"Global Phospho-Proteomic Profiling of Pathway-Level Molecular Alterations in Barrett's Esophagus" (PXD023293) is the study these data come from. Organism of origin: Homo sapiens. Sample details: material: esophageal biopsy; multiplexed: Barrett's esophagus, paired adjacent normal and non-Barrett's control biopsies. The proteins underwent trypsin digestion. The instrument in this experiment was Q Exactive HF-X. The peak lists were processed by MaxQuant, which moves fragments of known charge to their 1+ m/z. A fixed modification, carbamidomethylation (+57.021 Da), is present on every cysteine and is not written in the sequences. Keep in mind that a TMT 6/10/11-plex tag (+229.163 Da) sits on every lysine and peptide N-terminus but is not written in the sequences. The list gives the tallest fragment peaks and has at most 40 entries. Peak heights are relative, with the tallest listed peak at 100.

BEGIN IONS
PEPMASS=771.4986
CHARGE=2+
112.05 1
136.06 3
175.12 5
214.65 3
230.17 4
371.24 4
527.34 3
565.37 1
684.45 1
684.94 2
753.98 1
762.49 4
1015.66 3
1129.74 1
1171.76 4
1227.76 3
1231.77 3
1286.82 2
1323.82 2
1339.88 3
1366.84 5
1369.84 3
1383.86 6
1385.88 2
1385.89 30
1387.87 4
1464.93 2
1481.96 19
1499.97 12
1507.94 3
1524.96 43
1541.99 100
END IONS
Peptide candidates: {"SVKLERPVR": "high, 90%"}
Share of listed intensity explained: 46%
Backbone bonds with an ion: 3 of 8
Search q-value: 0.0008
Residues the ladder does not order: S1-E5, P7-V8
Ions assigned: precursor 1541.99, y1 175.12, precursor-H2O++ 762.49, y3 371.24, cleaved tag 230.17, b6 1171.76, y4 527.34, b5 1015.66, b8++ 684.45